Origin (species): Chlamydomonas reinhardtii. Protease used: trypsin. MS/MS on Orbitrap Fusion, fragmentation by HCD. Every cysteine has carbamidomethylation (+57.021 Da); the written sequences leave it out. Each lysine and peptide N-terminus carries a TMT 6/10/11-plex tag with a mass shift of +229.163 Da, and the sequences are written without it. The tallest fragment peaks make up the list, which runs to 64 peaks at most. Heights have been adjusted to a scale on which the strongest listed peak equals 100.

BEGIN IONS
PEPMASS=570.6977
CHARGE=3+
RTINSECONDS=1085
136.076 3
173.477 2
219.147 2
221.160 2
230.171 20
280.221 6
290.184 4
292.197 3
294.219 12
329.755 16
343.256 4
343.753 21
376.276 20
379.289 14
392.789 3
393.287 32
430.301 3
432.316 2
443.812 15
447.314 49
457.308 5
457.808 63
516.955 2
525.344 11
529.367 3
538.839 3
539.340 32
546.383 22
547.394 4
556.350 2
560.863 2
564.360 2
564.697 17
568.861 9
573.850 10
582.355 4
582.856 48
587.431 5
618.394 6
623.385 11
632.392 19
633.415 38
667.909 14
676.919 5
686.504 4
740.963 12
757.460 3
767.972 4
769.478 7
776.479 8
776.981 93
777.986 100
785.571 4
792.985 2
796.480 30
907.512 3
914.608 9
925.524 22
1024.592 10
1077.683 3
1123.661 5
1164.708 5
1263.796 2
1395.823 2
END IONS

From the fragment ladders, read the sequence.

Precursor m/z = 570.6977, charge = 3+, neutral mass = 1709.071 Da.

y series | from C-terminus | start H2O + H+ (19.018):
y1 376.276: +357.258 = K(+229.16)
y2 447.314: +71.038 = A
y3 546.383: +99.069 = V
y4 633.415: +87.032 = S
y5 796.480: +163.065 = Y
y6 925.524: +129.044 = E
y7 1024.592: +99.068 = V
y8 1123.661: +99.069 = V
MH+ - last y ion: 586.42 = K(+229.16) with the terminal +229.16

b series, N-terminal end first, starting from the mass of a proton (1.007):
b1 587.431: +586.424 = K(+229.16) with the terminal +229.16
b2 686.504: +99.073 = V
b3 785.571: +99.067 = V
b4 914.608: +129.037 = E
b5 1077.683: +163.075 = Y
b6 1164.708: +87.025 = S
Step from the last b ion to MH+ less water: 527.36 = a gap of unknown composition

The sequence assigned to this spectrum is KVVEYSVAK, and its computed mass is 1709.070 Da.

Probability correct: 99%
Peak assignments: Imm-Y (136.076); tag ion (230.171); b1++ (294.219); b2++ (343.753); y1 (376.276); b3++ (393.287); y2 (447.314); b4++ (457.808); b5++ (539.340); y3 (546.383); parent-H2O+++ (564.697); b6-H2O++ (573.850); b6++ (582.856); b1 (587.431); b7-H2O++ (623.385); b7++ (632.392); y4 (633.415); b8++ (667.909); b2 (686.504); b3 (785.571); y5 (796.480); y6-H2O (907.512); b4 (914.608); y6 (925.524); y7 (1024.592); b5 (1077.683); y8 (1123.661); b6 (1164.708)